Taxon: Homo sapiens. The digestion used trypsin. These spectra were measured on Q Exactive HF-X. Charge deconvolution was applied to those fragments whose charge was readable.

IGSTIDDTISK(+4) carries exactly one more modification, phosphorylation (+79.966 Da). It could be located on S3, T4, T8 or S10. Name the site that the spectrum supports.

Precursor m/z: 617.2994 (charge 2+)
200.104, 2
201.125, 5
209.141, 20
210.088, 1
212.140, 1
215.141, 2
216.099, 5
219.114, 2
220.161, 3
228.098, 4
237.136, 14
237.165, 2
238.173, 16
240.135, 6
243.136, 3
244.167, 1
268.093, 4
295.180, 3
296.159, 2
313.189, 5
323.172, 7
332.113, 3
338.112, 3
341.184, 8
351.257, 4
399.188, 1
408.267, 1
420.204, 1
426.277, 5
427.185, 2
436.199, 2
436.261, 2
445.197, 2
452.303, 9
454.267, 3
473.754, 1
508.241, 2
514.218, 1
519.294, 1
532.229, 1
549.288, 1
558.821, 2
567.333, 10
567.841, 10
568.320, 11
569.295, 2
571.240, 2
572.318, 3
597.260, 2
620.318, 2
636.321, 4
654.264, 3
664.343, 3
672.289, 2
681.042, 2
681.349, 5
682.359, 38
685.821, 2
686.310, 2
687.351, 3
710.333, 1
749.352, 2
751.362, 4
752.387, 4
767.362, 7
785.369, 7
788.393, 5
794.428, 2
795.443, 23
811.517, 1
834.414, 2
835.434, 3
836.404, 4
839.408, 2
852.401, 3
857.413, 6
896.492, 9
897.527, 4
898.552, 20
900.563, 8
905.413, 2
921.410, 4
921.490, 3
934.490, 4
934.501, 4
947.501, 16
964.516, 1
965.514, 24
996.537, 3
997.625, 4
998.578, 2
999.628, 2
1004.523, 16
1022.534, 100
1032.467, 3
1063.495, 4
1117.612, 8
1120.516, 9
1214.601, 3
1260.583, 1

It is on S3, making the peptide IGS(ph)TIDDTISK(+4). b3 at 338.112 and y8 at 896.492: consistent with S3, not with T4. Agreement with y5 at 567.333, y6 at 682.359 and y7 at 795.443 is found for S3 but not for T8. y2 at 238.173, y6 at 682.359 and y7 at 795.443 will fit S3 but will not fit S10.

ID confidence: secure
Assignments:
1022.53	y10-98
682.36	y6
965.51	y9-98
795.44	y7
238.17	y2
568.32	parent-98(2+)
567.33	y5
452.30	y4
1120.52	y10
896.49	y8
341.18	b4-98
785.37	b8-98
240.14	b3-98
201.13	internal IS
1063.50	y9
351.26	y3
220.16	y2-18
332.11	internal DDT
454.27	b5-98
664.34	y6-18
338.11	b3
445.20	internal TIDD
215.14	internal TI
569.30	b6-98